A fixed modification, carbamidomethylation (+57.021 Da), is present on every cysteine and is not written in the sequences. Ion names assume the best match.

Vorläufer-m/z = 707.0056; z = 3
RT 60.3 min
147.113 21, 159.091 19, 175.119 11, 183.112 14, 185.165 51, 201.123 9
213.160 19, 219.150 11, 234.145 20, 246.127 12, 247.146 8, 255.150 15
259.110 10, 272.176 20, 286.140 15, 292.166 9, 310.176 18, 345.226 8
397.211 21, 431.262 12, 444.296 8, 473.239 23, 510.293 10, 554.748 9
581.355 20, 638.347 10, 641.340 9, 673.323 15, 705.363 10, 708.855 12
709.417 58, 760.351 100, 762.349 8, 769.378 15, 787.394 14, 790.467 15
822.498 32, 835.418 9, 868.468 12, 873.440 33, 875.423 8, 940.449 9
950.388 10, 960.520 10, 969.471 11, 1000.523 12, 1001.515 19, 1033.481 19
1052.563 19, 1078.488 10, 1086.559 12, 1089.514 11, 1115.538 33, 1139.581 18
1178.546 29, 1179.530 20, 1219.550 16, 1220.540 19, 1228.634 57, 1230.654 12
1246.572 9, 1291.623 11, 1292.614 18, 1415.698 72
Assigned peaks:
147.11,y1
310.18,y2
473.24,y3
673.32,y5
760.35,y6
873.44,y7
1033.48,y8
1219.55,y10
787.39,b6
1086.56,b9
1246.57,b10
292.17,y2-H2O
641.34,b5-NH3
769.38,b6-H2O
272.18,a2
159.09,immonium W
Peptide call: WLTKEELGECLSAEYYK
Confidence: 99%
Calculated mass: 2117.9980 Da | Source protein: Large ribosomal subunit protein mL46 (CAALFM_C500820WA, Q59X93) | Precursor neutral mass: 2117.995 Da | Order not fixed by the main ion series: W1-E6, G8-E9, A13-E14

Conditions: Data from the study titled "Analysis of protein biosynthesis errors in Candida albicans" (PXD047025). The material is from Candida albicans. Sample details: strain: T0; genotype: wild type; material: cells; medium: YPD; time: exponential phase (OD 1.0-1.5). Digestion enzyme: trypsin. Run on Q Exactive.